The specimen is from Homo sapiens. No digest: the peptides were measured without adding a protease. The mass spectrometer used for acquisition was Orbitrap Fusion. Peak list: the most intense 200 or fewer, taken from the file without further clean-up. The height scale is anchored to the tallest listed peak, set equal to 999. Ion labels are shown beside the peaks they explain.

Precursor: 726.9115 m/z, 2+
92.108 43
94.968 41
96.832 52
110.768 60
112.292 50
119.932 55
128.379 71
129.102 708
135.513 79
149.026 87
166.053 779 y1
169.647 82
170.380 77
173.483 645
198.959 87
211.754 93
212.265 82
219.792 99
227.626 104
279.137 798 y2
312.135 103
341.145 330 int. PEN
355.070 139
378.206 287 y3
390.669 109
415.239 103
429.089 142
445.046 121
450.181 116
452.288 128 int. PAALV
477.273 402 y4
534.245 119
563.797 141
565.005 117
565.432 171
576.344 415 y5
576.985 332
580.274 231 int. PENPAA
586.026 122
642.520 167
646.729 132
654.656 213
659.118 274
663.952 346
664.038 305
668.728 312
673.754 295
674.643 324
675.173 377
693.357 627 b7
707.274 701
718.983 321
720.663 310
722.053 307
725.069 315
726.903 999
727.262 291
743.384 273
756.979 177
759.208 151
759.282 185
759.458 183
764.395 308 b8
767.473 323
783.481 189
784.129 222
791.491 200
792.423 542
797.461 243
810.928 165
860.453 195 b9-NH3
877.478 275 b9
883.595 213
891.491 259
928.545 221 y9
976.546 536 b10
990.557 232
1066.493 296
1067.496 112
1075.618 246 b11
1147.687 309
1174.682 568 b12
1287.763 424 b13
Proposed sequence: ALPENPAALVVVLM[Oxidation] (prob. 0.99)
Precursor mass error: +1.8 ppm
Bonds covered: 8 of 13
Species: Homo sapiens
Precursor neutral mass: 1451.808 Da